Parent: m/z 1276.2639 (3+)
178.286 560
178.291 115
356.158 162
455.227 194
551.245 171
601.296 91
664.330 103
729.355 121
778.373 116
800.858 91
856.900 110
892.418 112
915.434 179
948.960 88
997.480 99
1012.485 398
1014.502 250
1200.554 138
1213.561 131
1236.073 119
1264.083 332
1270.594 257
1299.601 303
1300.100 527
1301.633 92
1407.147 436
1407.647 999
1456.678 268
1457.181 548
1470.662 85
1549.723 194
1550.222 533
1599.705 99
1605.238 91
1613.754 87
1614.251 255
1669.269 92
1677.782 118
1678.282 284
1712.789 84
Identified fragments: 1407.647 = y26++ isotope; 1457.181 = y27++ isotope; 1550.222 = y28++ isotope; 1300.100 = y24++ isotope; 1407.147 = y26++; 1012.485 = y9+; 1264.083 = y23++; 1299.601 = y24++; 1678.282 = y30++ isotope; 1456.678 = y27++; 1270.594 = precursor-NH3+++; 1614.251 = y29++ isotope; 1014.502 = b9+; 455.227 = b5-H2O+; 1549.723 = y28++; 915.434 = b8+; 551.245 = y5+; 356.158 = b4-H2O+; 1213.561 = y11+; 729.355 = b7+; 1677.782 = y30++; 778.373 = y7+; 892.418 = y16++; 856.900 = y15++; 664.330 = y6+; 1599.705 = y14+; 997.480 = b9-NH3+; 1669.269 = y30-NH3++; 601.296 = b6+; 1605.238 = y29-NH3++; 948.960 = y17++; 1613.754 = y29++; 1470.662 = y13+; 1712.789 = y15+
Top candidate: NGTTVQQWVSQAGAQDC(cam)VLALENE(me)SNPHNLGGMMR
Match probability: 0.80
Competing matches: NGTTVQQWVSQAGAQDC(cam)VLALE(me)NESNPHNLGGMMR 0.05
The fragments leave the site open.
Protein: Uncharacterized tRNA/rRNA methyltransferase YfiF (yfiF, P0AGJ6)
Residues: 182-216
Protein's organism: Escherichia coli

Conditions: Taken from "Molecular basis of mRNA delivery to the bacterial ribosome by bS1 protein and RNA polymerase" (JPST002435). Sample origin: Escherichia coli. Recorded for this sample: fraction: peptide SEC fraction 6. The digestion used trypsin. The fragmentation method was HCD, and the measurements were made on Orbitrap Fusion Lumos.